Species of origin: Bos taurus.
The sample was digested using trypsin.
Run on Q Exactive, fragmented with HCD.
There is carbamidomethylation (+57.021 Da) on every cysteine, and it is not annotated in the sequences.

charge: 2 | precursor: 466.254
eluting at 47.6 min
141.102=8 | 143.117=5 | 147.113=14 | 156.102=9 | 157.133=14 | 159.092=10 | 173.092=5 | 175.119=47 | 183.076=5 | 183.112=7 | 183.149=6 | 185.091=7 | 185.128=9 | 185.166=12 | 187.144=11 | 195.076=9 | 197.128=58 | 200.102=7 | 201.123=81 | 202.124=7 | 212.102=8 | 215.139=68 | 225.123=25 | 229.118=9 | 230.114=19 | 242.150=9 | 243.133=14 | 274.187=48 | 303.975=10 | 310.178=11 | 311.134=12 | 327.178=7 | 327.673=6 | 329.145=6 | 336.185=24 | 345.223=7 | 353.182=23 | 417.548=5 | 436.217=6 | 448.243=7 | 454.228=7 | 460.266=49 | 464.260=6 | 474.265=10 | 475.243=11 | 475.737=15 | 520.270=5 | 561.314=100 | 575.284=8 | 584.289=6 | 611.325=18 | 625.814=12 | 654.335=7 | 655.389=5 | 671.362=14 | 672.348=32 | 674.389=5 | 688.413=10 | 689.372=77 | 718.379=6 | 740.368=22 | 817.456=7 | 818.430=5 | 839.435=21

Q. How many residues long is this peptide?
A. Residue count: 7.

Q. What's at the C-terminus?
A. R (arginine).

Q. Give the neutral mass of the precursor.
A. In daltons, 930.493, from (m/z − 1.00728) × 2.

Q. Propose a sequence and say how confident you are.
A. ELQTWVR - 95%

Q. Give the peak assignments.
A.
W immonium	159.09
y1	175.12
internal-QT-H2O	212.10
a2	215.14
b2-H2O	225.12
internal-QT	230.11
internal-LQ	242.15
b2	243.13
y2	274.19
y5-H2O^2+	336.19
b3-H2O	353.18
b4-H2O	454.23
y3	460.27
y4	561.31
y5-H2O	671.36
y5-NH3	672.35
y5	689.37
b6-NH3	740.37
Another precursor seems to contribute: DIEAQVEHEGLR (3+, m/z 465.90): b2 229.12, y3 345.22, y4 474.27, y5 611.33, y7 839.44